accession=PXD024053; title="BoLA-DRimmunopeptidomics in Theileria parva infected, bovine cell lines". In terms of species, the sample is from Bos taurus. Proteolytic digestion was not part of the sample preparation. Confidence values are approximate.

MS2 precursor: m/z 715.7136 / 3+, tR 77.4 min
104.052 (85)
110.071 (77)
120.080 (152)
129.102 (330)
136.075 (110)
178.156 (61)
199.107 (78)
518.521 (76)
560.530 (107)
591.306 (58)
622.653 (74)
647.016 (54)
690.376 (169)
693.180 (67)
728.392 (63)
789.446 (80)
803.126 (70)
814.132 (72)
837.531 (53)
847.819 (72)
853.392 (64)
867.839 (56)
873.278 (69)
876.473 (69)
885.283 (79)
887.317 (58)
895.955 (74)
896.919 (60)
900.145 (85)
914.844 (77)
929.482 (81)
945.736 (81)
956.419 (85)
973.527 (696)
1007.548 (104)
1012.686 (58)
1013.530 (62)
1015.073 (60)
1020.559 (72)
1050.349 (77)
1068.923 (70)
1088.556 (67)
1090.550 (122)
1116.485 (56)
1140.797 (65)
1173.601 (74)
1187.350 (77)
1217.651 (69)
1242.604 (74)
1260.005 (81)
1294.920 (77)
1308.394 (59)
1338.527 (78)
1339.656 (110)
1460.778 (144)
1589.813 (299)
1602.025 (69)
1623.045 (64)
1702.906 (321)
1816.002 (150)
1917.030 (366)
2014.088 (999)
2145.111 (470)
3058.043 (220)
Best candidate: MPTLIELMKDPSVVVRDTT (prob. 99%)
Mods: none
Explained intensity: 49%
Cleavages seen: 14 of 18
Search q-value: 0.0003
Measured neutral mass: 2144.119 Da
Order not shown by the fragments: L7-M8, V15-T18
Fragment ions: immonium M 104.052, internal PT 199.107, y5 591.306, y6 690.376, b13^2+ 728.392, y7 789.446, y8 876.473, b8 929.482, y9 973.527, y18^2+ 1007.548, b18^2+ 1013.530, y10 1088.556, b12-NH3 1339.656, y13 1460.778, y14 1589.813, y15 1702.906, y16 1816.002, y17 1917.030, y18 2014.088